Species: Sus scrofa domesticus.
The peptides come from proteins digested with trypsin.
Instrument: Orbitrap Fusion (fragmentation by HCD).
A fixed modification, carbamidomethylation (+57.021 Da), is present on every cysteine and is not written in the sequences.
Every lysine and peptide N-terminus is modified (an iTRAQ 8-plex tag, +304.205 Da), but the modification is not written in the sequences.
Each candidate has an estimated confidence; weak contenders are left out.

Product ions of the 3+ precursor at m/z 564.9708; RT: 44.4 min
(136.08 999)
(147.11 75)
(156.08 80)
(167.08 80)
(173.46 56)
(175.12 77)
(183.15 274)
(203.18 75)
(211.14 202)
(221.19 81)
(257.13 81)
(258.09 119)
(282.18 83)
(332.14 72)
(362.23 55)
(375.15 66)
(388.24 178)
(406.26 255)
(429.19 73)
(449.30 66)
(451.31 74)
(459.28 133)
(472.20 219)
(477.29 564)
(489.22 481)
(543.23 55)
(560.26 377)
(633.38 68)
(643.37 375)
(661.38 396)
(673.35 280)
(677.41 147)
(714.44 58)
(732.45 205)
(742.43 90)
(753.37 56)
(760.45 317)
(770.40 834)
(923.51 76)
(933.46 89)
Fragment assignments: 136.08 Y immonium, 175.12 y1, 183.15 int(PL-28), 211.14 int(PL), 258.09 int(PC), 282.18 int(PLA), 375.15 y3-17, 406.26 b1, 449.30 a2, 459.28 b2-18, 472.20 y4-17, 477.29 b2, 489.22 y4, 543.23 y5-17, 560.26 y5, 643.37 b4-18, 661.38 b4, 673.35 y6, 732.45 a5, 742.43 b5-18, 753.37 y7-17, 760.45 b5, 770.40 y7, 923.51 b6, 933.46 y8
Peptide candidates:
1) TAPSVYPLAPCGR [99%]
Molecular formula: C68[13C]7H121N20[15N]O21S; Calculated mass: 1691.8972 Da; Error: -3.9 ppm; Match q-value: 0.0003; Precursor neutral mass: 1691.891 Da